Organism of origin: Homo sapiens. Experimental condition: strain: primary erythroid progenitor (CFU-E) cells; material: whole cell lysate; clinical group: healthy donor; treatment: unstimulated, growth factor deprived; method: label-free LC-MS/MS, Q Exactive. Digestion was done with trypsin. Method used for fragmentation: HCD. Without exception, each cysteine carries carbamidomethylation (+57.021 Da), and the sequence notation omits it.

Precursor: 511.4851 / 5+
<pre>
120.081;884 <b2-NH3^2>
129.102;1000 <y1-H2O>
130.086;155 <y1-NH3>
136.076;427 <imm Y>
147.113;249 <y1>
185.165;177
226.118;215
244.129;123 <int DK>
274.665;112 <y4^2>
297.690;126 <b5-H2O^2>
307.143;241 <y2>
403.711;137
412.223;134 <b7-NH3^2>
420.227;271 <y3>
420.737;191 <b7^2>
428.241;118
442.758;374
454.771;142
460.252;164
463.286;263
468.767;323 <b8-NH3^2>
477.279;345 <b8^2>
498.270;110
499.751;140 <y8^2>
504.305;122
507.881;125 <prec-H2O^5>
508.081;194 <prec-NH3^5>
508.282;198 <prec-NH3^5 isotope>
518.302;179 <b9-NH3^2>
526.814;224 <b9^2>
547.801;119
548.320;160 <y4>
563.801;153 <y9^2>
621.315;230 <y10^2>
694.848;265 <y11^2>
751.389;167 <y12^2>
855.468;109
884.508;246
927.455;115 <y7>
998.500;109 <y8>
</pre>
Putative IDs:
1) VRDKLNNLVLFDKATYDKLCK | 99%
PTMs: only the fixed ones | Molecular formula: C114H189N31O33S | Calculated mass: 2552.3785 Da | Share of listed intensity explained: 75% | From protein: Small ribosomal subunit protein eS25 (RPS25, P62851) | Protein positions: 40-60 | Protein's organism: Homo sapiens | Stretches of unproven order: V1-N7, T15-D17